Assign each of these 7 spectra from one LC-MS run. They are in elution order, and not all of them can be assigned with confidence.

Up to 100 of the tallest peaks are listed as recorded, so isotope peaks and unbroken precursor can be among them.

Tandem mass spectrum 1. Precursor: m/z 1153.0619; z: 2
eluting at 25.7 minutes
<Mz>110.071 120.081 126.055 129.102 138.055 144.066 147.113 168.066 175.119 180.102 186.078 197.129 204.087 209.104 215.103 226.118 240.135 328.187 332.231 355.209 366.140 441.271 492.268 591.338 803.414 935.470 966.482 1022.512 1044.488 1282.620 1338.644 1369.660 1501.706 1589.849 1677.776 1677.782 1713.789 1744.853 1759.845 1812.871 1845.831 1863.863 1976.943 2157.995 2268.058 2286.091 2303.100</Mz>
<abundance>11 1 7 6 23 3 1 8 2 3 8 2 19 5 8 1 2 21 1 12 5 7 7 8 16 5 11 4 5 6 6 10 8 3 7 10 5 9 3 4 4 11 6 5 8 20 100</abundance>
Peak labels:
110.071  immonium H
129.102  y1-H2O
147.113  y1
209.104  internal HA
215.103  b2
328.187  b3
355.209  y3
441.271  b4
492.268  y4
591.338  y5
803.414  y7
935.470  b8
966.482  y8
1022.512  b9
1282.620  y11
1338.644  b12
1369.660  y12
1501.706  b13
1677.776  y15
1713.789  b15
1812.871  b16
1845.831  y16-H2O
1863.863  y16
1976.943  y17
2157.995  b19
Putative peptide: DVIIWGNHSSTQYPDVHHAK picked at isotope +1
Probability correct: 99%

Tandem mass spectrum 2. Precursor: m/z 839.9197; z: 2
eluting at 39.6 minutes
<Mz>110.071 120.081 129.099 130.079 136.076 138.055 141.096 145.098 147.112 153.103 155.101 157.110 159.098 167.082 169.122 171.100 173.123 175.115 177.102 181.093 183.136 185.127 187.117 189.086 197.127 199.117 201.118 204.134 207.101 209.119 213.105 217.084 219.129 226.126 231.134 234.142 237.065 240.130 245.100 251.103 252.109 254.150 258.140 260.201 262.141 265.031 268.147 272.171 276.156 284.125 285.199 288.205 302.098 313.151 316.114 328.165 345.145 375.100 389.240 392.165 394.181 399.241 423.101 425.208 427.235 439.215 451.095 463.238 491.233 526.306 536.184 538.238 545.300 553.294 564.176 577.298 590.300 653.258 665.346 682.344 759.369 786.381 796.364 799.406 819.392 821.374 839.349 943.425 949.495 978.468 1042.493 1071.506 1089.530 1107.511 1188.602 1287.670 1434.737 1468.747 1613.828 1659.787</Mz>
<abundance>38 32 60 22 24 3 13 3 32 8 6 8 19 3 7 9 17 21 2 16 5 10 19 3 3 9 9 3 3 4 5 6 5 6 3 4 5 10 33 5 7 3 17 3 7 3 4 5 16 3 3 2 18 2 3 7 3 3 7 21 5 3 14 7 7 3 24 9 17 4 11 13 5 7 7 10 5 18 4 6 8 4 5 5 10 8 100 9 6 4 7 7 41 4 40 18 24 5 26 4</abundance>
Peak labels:
110.071  immonium H
120.081  immonium F
136.076  immonium Y
147.112  y1
245.100  b2
262.141  y2
328.165  b3-CH4SO
392.165  b3
394.181  internal M[Oxidation]FV
425.208  y3
427.235  b4-CH4SO
463.238  a4
491.233  b4
526.306  b5-CH4SO
553.294  y4
590.300  b5
682.344  y5
819.392  y6
1071.506  y9-H2O
1089.530  y9
1188.602  y10
1287.670  y11
1434.737  y12
Putative peptide: PM[Oxidation]FVVGVNHEKYDK
Probability correct: 90%
Other candidates: P[Oxidation]MFVVGVNHEKYDK (5%)
The site of the modification is ambiguous.

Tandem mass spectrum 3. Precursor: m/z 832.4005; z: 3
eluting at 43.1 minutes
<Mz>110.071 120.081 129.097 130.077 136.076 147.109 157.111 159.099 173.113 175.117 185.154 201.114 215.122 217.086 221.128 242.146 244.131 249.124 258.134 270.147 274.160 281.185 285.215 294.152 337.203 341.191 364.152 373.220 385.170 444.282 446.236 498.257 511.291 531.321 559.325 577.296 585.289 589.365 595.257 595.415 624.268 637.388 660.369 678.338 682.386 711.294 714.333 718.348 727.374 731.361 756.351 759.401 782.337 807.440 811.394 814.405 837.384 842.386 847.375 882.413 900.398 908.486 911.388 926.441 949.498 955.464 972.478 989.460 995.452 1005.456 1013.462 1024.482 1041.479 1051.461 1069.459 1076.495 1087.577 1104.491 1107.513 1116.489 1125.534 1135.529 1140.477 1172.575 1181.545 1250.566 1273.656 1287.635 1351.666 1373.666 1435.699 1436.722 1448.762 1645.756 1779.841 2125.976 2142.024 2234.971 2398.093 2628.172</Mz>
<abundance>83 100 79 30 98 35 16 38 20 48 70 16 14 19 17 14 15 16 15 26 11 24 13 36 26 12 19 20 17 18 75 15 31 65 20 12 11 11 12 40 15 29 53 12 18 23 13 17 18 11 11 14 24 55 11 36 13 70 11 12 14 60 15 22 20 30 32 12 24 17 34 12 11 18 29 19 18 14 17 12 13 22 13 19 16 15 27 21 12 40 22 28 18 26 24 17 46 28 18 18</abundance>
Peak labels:
294.152  y2
624.268  y6
711.294  y7
782.337  y8
908.486  b9-H2O
911.388  y9
1005.456  y11-CH4SO
1051.461  y11-H2O
1069.459  y11
1076.495  y12-CH4SO
1140.477  y12
Putative peptide: VIPATDLSEQISTAGTEASGTGN[Deamidated]M[Oxidation]K
Probability correct: 85%

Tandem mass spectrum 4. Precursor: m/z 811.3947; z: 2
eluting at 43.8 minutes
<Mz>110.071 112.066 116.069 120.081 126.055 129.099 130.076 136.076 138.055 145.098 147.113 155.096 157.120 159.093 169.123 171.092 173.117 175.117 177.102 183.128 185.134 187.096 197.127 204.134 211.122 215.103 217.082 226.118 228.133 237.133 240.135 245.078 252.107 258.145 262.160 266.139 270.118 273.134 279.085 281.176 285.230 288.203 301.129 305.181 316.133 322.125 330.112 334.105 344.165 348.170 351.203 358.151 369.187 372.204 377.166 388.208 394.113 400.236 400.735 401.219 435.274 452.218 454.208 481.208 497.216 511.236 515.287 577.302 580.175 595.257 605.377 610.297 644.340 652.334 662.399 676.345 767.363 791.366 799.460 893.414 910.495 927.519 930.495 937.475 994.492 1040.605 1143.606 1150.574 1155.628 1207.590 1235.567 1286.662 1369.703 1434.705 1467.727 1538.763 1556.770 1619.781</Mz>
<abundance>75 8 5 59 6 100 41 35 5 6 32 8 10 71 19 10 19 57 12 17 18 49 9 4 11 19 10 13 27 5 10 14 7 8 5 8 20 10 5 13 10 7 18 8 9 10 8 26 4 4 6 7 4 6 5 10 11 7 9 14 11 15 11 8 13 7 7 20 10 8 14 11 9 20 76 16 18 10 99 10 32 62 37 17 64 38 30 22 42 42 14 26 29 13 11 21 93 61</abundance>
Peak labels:
110.071  immonium H
120.081  immonium F
175.117  y1
228.133  internal GGL
288.203  y2
334.105  b3
394.113  internal M[Oxidation]MD
400.236  y7++
400.735  y7++ M+1
435.274  y3
580.175  b5
605.377  y5
662.399  y6
799.460  y7
910.495  y8-NH3
927.519  y8
1040.605  y9
1155.628  y10
1286.662  y11
1369.703  y12-CH4SO
Putative peptide: GEM[Oxidation]MDLQHGGLFLR picked at isotope +2
Probability correct: 98%

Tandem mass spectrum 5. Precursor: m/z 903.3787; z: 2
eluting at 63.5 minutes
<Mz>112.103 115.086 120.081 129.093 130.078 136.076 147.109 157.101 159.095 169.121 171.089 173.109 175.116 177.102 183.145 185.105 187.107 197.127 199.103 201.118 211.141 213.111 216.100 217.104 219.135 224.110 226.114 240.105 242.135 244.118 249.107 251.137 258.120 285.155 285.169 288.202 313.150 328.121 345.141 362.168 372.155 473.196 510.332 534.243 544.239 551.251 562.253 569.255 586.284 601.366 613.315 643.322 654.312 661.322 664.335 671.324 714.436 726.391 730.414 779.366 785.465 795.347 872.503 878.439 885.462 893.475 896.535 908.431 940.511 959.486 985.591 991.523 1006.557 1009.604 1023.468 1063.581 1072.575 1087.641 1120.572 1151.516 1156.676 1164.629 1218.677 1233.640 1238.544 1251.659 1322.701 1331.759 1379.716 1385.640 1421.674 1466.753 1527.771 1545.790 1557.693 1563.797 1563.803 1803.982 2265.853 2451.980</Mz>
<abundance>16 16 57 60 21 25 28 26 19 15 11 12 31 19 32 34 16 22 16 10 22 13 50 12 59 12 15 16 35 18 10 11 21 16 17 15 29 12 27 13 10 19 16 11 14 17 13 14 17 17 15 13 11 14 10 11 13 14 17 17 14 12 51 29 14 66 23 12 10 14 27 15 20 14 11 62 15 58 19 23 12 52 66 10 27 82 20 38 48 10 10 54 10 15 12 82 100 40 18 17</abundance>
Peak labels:
120.081  immonium F
175.116  y1
285.169  y2-H2O
795.347  y6
908.431  y7
1023.468  y8
1151.516  y10
1238.544  y11
1385.640  y12
1557.693  y14
Putative peptide: M[Oxidation]TN[Deamidated]GFSGADLTEIC[Methylthio]QR
Probability correct: 80%

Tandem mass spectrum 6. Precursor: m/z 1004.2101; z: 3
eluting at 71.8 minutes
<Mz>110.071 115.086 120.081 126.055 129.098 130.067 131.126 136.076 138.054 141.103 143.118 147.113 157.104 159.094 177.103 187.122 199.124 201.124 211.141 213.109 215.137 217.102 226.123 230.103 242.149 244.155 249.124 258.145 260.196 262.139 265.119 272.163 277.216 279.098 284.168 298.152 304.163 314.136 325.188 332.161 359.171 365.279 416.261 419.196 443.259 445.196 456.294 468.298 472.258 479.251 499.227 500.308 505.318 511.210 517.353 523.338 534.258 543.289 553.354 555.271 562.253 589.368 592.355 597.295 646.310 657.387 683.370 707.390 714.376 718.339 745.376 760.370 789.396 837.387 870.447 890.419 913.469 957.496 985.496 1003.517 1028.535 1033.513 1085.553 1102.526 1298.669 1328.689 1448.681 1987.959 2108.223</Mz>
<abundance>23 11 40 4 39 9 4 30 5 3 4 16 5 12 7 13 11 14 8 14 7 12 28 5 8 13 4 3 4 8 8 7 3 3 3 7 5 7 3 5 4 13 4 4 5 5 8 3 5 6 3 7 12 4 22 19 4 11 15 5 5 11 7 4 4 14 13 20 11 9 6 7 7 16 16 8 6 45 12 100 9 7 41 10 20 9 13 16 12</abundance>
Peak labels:
120.081  immonium F
242.149  internal AAV
325.188  internal VGAP
416.261  y4
479.251  y10++
543.289  y12++
683.370  b6
714.376  b13++
789.396  y8
957.496  y10
1028.535  y11
1085.553  y12
1298.669  y14
1328.689  b12
Putative peptide: KPQSELPISSFNVAVLNVGAPAAGMNAAVR picked at isotope +2
Probability correct: 90%

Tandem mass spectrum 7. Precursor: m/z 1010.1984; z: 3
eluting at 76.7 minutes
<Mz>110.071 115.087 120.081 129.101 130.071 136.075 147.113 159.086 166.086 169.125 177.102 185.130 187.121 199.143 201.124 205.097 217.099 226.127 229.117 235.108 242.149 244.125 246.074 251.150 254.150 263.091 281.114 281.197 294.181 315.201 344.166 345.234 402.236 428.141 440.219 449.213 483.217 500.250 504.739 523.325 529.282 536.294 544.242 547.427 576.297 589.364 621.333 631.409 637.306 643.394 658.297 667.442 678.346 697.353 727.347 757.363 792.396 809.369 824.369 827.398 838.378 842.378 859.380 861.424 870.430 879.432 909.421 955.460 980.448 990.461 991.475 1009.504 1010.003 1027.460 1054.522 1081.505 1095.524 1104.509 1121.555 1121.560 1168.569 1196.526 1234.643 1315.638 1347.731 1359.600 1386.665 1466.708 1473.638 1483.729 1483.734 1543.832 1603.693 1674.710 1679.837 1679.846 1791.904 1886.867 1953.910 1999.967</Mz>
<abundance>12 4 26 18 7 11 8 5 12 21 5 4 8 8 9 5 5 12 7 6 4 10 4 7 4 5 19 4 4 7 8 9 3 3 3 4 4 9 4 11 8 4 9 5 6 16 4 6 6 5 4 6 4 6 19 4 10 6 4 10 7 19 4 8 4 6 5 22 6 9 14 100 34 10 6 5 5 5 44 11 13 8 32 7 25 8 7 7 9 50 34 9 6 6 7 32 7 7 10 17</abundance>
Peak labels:
110.071  immonium H
120.081  immonium F
129.101  y1-H2O
147.113  y1
242.149  internal LAG
244.125  y2-NH3
251.150  b2
294.181  internal PVP
621.333  b6
727.347  y8
792.396  b8
824.369  y9-H2O
842.378  y9
955.460  y10
1054.522  y11
1168.569  y12
1234.643  b12
1315.638  y13
1347.731  b13
1386.665  y14
1466.708  y15-NH3
1483.729  y15
1543.832  b15
1679.846  y17
Putative peptide: HIADLAGNTELVLPVPAFNVIN[Deamidated]GGSHAGNK picked at isotope +2
Probability correct: 75%

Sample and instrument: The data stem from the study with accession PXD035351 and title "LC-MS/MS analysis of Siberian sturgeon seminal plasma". The sample material stems from Acipenser baerii. Proteomic characterisation of seminal plasma from mature male Siberian sturgeon after hormone-induced spermiation, combining gel-free LC-MS/MS with 2DE and blue native/SDS-PAGE. There are no experimental groups; six males were sampled and each sample was acquired over several MS1 scan ranges. Sample conditions: material: seminal plasma; treatment: LH-RH injection. The digest was prepared with trypsin. Mass spectrometer used: Orbitrap Exploris 480.